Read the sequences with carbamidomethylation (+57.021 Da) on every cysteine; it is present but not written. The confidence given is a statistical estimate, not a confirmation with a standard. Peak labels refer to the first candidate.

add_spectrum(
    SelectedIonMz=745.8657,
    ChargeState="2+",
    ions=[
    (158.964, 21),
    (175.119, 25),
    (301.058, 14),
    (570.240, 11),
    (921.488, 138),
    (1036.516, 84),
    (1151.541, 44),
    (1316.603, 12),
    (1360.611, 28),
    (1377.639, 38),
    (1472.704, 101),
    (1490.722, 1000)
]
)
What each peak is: 1490.722 p, 921.488 y7, 1036.516 y8, 1151.541 y9, 1377.639 y11, 1360.611 y11-17, 175.119 y1, 1316.603 b11, 570.240 b5
Ranked matches: {"LPEDDGLREYQR": "90%"}
Formula: C63H99N19O23 | Theoretical neutral mass: 1489.7161 Da | From protein: ABC uptake transporter, ATP-binding protein (NVIE_025900, A0A060HTU7) | Position in protein: 236-247 | Order not shown by the fragments: P2-E3, G6-Q11

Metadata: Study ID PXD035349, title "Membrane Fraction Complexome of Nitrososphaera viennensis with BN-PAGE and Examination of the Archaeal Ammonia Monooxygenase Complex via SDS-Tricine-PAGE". The sample was prepared from Nitrososphaera viennensis EN76. Experimental condition: strain: EN76; material: membrane fraction; medium: freshwater medium with ammonium chloride and pyruvate; setting: continuous bioreactor culture; extract: n-dodecyl-beta-D-maltoside solubilised membrane proteins, gel bands. The digest was prepared with trypsin. MS used: Q Exactive HF. The software merged each recognised isotope cluster into one peak at charge 1.